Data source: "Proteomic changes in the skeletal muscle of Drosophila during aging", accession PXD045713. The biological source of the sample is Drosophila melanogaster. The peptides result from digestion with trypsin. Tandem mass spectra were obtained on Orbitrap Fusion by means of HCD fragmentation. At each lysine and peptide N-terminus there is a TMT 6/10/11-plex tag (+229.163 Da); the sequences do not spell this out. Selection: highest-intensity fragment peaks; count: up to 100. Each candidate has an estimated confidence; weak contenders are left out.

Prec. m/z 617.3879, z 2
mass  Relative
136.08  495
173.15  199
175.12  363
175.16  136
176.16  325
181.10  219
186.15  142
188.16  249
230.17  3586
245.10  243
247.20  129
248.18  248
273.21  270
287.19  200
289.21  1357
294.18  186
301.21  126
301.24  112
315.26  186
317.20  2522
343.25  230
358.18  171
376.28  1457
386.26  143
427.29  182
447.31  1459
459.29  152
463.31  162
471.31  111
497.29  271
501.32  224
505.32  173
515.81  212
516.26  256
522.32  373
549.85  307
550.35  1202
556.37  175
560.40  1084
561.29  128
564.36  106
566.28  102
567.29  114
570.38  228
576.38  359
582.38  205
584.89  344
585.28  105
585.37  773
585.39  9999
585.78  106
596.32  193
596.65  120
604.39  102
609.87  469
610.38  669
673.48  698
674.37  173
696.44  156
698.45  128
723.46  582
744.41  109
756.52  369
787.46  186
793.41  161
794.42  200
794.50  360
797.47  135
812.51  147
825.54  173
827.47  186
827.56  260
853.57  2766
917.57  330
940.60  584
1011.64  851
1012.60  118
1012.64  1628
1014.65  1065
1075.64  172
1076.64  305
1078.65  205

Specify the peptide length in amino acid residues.
Its length is 7 residues.

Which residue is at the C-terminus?
Lysine, i.e. K.

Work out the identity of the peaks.
m/z 376.28: y1
m/z 447.31: y2
m/z 560.40: y3
m/z 673.48: y4
m/z 917.57: y6
m/z 459.29: y6(2+)
m/z 317.20: b1
m/z 561.29: b3
m/z 674.37: b4
m/z 787.46: b5
m/z 756.52: y5-CH4SO
m/z 853.57: y6-CH4SO
m/z 427.29: y6-CH4SO(2+)
m/z 497.29: b3-CH4SO
m/z 610.38: b4-CH4SO
m/z 723.46: b5-CH4SO
m/z 794.50: b6-CH4SO
m/z 289.21: a1
m/z 386.26: a2
m/z 585.39: prec-CH4SO(2+)
m/z 358.18: internal PM[+15.9949]L
m/z 230.17: intact tag

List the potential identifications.
SPM[+15.9949]LLAK
ID confidence: confident
Also possible: n/a